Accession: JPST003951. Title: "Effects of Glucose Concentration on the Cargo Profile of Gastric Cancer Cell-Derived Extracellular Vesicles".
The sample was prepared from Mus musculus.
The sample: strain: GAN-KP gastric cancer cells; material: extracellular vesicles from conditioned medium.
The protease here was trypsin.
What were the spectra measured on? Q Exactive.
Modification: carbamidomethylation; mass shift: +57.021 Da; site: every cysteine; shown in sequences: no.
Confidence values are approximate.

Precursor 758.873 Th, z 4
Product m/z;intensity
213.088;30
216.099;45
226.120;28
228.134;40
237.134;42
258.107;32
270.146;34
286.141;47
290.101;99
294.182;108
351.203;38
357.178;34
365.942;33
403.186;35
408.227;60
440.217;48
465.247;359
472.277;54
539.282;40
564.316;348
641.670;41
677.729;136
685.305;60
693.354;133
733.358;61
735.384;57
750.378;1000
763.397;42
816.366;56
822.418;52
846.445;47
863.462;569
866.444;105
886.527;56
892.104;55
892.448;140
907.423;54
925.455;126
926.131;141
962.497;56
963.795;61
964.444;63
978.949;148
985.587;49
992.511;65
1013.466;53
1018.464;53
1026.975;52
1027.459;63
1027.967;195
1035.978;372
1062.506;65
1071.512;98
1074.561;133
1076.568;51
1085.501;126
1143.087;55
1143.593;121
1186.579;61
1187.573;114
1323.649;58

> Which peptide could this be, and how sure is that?
GSNTCEVHFENTRVPVENVLGEVGGGFK, near certain

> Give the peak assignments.
750.378: y8
863.462: y9
1035.978: b18 2+
465.247: y5
564.316: y6
978.949: b17 2+
1074.561: y20 2+
693.354: y7
1085.501: b19 2+
925.455: y25 3+
1143.593: y21 2+ M+1
294.182: y2
992.511: y19-NH3 2+
1027.459: b18-NH3 2+
733.358: y8-NH3
408.227: y4
816.366: b14 2+
1143.087: y21 2+
1026.975: b18-H2O 2+
1076.568: y11
440.217: int PVEN
846.445: y9-NH3
286.141: int GEV
216.099: int NT
237.134: int VH
539.282: int PVENV
351.203: y3